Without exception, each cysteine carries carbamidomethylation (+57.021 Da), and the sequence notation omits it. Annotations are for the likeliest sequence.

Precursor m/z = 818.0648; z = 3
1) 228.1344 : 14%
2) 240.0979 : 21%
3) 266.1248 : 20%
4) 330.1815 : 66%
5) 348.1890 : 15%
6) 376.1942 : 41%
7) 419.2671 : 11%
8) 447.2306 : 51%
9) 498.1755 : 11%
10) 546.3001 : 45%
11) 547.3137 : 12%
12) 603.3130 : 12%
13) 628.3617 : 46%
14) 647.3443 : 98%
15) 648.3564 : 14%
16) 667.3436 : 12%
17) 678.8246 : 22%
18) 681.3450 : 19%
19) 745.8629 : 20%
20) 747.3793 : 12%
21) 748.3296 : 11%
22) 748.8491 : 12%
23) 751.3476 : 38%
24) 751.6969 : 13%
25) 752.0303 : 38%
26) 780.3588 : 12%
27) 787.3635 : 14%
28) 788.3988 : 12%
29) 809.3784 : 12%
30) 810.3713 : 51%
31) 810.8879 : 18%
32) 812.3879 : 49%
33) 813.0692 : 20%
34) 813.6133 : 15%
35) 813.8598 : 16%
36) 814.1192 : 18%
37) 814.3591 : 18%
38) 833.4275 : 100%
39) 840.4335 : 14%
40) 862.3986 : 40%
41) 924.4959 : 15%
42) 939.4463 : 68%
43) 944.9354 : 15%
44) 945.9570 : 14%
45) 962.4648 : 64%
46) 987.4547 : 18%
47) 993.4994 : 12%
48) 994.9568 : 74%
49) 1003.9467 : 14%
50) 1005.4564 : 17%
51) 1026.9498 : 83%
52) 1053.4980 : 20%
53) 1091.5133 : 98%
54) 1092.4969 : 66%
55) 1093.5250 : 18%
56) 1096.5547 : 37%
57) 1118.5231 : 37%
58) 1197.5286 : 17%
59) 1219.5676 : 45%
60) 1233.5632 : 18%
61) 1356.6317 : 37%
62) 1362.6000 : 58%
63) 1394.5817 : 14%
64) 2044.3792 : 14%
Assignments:
833.4275: y8
647.3443: y7
1091.5133: y10
994.9568: b16-NH3++
939.4463: y16++
330.1815: b3-H2O
962.4648: y9
810.3713: b13++
447.2306: y5
812.3879: p-NH3+++
546.3001: y6
1219.5676: y11
376.1942: y4
862.3986: y15-NH3++
1356.6317: y12
1096.5547: b9
678.8246: y12++
745.8629: b12++
266.1248: int QH
681.3450: b11++
348.1890: b3
944.9354: b15-H2O++
228.1344: int VQ
840.4335: b7
Leading candidate: ISFVQHQQQHQEEWTVAGSGR
Estimated probability: 0.99
PTMs: none
Monoisotopic mass: 2451.1680 Da
Precursor error: +1.9 ppm
Explained intensity: 56%
Neutral mass: 2451.173 Da

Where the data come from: The biological material was derived from Homo sapiens. The sample: strain: U2OS; treatment: hydroxyurea; time: 24 h; extract: His10-SUMO-2 conjugate purification (denaturing). Frag. method: HCD.